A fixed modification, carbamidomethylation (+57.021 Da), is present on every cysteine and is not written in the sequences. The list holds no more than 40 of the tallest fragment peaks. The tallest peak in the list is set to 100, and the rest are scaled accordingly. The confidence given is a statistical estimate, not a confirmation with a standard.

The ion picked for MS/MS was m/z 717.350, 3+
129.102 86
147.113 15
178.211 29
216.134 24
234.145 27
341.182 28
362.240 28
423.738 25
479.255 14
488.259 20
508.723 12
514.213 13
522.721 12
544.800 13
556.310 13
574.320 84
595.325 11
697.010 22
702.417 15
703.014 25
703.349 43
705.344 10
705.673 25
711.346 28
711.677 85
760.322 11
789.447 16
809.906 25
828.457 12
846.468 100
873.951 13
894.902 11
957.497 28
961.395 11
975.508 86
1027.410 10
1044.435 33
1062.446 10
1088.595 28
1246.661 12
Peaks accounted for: y1-H2O = 129.102; y1 = 147.113; y2-H2O = 216.134; y2 = 234.145; internal-KPD = 341.182; y3 = 362.240; y8++ = 423.738; y9-H2O++ = 479.255; y9++ = 488.259; b5-NH3 = 514.213; y10++ = 544.800; y5-H2O = 556.310; y5 = 574.320; y11++ = 595.325; y6 = 702.417; p-H2O+++ = 711.346; p-NH3+++ = 711.677; y7 = 789.447; y8-H2O = 828.457; y8 = 846.468; b18++ = 894.902; y9-H2O = 957.497; b10 = 961.395; y9 = 975.508; y10 = 1088.595; y12 = 1246.661
What it could be:
#1 (ac)-GTSDKNN(deam)GSGTLEGSKPDKSK: 60%
#2 (ac)-GTSDKNNGSGTLEGSKPDKSK at M+1: 20%
#3 (ac)-GTSDKN(deam)NGSGTLEGSKPDKSK: 10%

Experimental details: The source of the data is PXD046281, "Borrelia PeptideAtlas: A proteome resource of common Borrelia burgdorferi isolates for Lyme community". The sample derives from Borreliella burgdorferi. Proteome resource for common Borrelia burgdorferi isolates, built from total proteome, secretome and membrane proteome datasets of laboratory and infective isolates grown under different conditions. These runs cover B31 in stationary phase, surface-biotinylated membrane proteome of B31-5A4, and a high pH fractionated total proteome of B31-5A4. Sample conditions: run type: fraction series; strain: B31-5A4; extract: total proteome, high pH reversed-phase fractionation; fraction: fraction 7.